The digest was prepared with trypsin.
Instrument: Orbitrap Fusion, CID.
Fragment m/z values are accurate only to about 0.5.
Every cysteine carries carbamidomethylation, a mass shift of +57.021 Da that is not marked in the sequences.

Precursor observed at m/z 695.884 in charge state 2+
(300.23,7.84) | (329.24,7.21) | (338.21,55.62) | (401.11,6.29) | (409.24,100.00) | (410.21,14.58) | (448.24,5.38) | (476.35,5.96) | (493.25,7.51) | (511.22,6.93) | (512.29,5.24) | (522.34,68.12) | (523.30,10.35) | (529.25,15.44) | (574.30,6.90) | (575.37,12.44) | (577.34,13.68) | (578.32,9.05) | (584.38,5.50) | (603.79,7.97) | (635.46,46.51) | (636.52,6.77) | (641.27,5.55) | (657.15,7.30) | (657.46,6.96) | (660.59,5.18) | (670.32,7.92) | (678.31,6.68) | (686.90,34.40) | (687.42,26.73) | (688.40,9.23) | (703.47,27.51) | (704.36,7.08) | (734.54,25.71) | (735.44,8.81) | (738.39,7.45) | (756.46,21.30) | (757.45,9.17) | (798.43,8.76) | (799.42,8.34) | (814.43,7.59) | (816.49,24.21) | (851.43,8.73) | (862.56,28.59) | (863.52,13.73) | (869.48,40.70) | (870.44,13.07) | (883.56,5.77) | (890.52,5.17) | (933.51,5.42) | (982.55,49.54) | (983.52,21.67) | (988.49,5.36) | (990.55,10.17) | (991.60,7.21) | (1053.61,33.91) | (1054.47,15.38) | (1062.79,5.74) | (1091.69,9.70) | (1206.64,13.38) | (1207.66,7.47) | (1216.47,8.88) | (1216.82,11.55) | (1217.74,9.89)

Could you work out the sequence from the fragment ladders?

The neutral mass of the precursor (m/z 695.884, 2+) is 1389.753 Da.

The y series is read from the C-terminus and starts from water plus a proton (19.018):
y2 338.21: +319.19 = a mass that would fit R + Y
y3 409.24: +71.03 = A
y4 522.34: +113.10 = L/I
y5 635.46: +113.12 = L/I
y6 734.54: +99.08 = V
y7 862.56: +128.02 = K/Q
y8 990.55: +127.99 = K/Q
y9 1091.69: +101.14 = T
y10 1206.64: +114.95 = D
Difference between MH+ and the last y ion: 184.12 = a mass that would fit A + L/I, or P + S

b series, reading in from the N-terminus, initial value a proton (1.007):
b(n) 300.23: +299.22 = a mass that would fit L/I + W
b(n) 401.11: +100.88 = T
b(n) 529.25: +128.14 = K/Q
b(n) 657.46: +128.21 = K/Q
b(n) 756.46: +99.00 = V
b(n) 869.48: +113.02 = L/I
b(n) 982.55: +113.07 = L/I
b(n) 1053.61: +71.06 = A
b(n) 1216.82: +163.21 = Y
Step from the final b ion to the whole peptide (MH+ - H2O): 155.93 = R

Partial sequence: {184.12}DT(K/Q)(K/Q)VLLAYR. L = Leu or Ile.

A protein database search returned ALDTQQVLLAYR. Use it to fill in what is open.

AL accounts for the 184.12 gap (calc. 184.121).
Whole peptide: calculated 1389.762 Da, measured 1389.753.

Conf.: 0.99
Assigned peaks: 409.24 y3+; 522.34 y4+; 338.21 y2+; 982.55 b9+; 635.46 y5+; 869.48 b8+; 686.90 prec-H2O++; 1053.61 b10+; 862.56 y7+; 734.54 y6+; 983.52 b9+ iso1; 756.46 b7+; 529.25 b5+; 1054.47 b10+ iso1; 410.21 y3+ iso1; 863.52 y7+ iso1; 1206.64 y10+; 870.44 b8+ iso1; 1216.82 b11+; 523.30 y4+ iso1; 990.55 y8+; 1217.74 b11+ iso1; 1091.69 y9+; 757.45 b7+ iso1; 735.44 y6+ iso1; 851.43 b8-H2O+; 603.79 y10++; 300.23 b3+; 1207.66 y10+ iso1; 738.39 b7-H2O+; 991.60 y8+ iso1; 657.46 b6+; 511.22 b5-H2O+; 636.52 y5+ iso1; 401.11 b4+; 660.59 y11++